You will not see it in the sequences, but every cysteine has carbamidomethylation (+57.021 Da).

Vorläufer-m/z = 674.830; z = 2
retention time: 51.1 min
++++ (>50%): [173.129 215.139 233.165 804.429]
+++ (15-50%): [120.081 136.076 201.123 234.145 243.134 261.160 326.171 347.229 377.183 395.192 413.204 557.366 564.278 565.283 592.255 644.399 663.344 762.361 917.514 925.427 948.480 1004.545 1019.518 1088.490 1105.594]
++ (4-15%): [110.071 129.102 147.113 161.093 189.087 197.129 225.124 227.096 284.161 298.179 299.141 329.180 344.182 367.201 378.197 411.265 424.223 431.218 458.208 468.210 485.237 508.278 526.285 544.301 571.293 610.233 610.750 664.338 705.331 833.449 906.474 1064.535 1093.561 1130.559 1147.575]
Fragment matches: 147.113 [y(1) +K], 592.255 [y(6)], 762.361 [y(8) +GI], 925.427 [y(9) +Y], 1088.490 [y(10) +Y], 261.160 [b(2) +FI], 424.223 [b(3) +Y], 129.102 [y(1)-18], 233.165 [a(2)], 120.081 [imm. F], 136.076 [imm. Y]
ID: FIYYGIGDDTGK [fairly high, 90%]
Modifications: none | Theoretical neutral mass: 1347.6347 Da | Backbone bonds with an ion: 5 of 11 | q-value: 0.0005 | From protein: Interferon-activable protein 204 (Ifi204, P0DOV2) | Taxon: Mus musculus | Neutral mass: 1347.645 Da
Likely also present: SIQADGLVWGSSK (2+), giving 201.123 [b(2)], 234.145 [y(2)], 329.180 [b(3)], 378.197 [y(4)], 564.278 [y(5)], 663.344 [y(6)], 833.449 [y(8)], 948.480 [y(9)], 1019.518 [y(10)], 1147.575 [y(11)]

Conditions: The sample comes from Mus musculus. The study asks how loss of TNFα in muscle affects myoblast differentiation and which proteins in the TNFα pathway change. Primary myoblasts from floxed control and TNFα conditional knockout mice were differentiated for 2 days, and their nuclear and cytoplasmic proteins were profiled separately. Sample conditions: material: primary myoblasts; genotype: floxed control (Tnf flox); time: 2 days differentiation; extract: nuclear protein fraction. Digestion protease: trypsin. These are HCD spectra acquired on Orbitrap Exploris 480.